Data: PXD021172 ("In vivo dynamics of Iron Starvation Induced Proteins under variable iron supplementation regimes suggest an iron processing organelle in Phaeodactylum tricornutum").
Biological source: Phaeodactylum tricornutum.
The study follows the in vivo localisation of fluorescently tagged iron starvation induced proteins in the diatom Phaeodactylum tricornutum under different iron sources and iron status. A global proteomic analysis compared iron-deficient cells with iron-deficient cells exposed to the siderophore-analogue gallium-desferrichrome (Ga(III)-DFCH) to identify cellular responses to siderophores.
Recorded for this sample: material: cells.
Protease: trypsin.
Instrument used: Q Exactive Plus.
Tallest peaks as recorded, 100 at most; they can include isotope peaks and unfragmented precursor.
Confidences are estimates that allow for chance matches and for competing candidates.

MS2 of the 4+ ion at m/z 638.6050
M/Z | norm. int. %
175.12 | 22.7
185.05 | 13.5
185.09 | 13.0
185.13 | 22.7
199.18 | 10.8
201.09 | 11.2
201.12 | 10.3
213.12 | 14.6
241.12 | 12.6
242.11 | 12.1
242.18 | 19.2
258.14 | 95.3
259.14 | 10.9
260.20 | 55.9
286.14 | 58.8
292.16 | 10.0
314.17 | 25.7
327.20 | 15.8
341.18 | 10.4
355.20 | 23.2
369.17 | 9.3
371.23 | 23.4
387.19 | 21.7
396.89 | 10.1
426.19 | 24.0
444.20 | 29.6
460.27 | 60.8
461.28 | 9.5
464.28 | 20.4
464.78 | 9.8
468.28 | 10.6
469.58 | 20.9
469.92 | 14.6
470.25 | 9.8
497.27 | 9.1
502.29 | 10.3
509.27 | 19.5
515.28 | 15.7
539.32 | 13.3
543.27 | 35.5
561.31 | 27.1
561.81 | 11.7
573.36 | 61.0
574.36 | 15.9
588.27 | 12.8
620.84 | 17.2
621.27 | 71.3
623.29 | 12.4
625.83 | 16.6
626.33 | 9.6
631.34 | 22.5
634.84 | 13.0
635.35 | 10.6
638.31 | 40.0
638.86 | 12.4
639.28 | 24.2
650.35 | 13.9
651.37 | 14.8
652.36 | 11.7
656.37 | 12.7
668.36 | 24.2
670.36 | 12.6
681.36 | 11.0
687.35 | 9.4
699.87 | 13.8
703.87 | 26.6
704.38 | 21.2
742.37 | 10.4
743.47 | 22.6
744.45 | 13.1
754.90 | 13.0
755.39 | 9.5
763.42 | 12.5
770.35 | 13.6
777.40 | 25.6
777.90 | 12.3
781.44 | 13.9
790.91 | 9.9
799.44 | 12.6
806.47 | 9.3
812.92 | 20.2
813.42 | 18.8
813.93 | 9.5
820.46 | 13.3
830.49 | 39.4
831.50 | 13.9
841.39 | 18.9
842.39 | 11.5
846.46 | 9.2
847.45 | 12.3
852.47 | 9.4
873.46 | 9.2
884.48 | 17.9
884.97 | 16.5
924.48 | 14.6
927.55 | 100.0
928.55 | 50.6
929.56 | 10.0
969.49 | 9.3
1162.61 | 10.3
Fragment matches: 260.20 y2 | 460.27 y4 | 573.36 y5 | 743.47 y7 | 830.49 y8 | 927.55 y9 | 464.28 y9^2+ | 884.48 y17^2+ | 286.14 b2 | 387.19 b3 | 444.20 b4 | 543.27 b5 | 656.37 b6 | 396.89 b11^3+ | 703.87 b13^2+ | 469.58 b13^3+ | 777.40 b14^2+ | 812.92 b15^2+ | 242.18 y2-18 | 371.23 y3-18 | 852.47 y17-64^2+ | 369.17 b3-18 | 426.19 b4-18 | 924.48 b18-18^2+ | 258.14 a2 | 515.28 a5 | 185.09 internal PS | 185.13 internal IA | 201.09 internal AE | 242.11 internal PSG | 314.17 internal IAE | 355.20 internal PSGI | 468.28 internal PSGII | 539.32 internal PSGIIA | 623.29 internal PGIHAM(ox) | 259.14 a2 isotope | 461.28 y4 isotope | 464.78 y9^2+ isotope | 469.92 b13^3+ isotope | 470.25 b13^3+ 2nd isotope | 574.36 y5 isotope | 704.38 b13^2+ isotope | 777.90 b14^2+ isotope | 813.42 b15^2+ isotope | 813.93 b15^2+ 2nd isotope | 831.50 y8 isotope | 928.55 y9 isotope | 929.56 y9 2nd isotope
Peptide call: (cam)-VETGVIKPGIHAM(ox)FAPSGIIAEIK (about even, 55%); (cam)-VETGVIKP(ox)GIHAMFAPSGIIAEIK (less likely, 10%); anything else (less likely, 35%)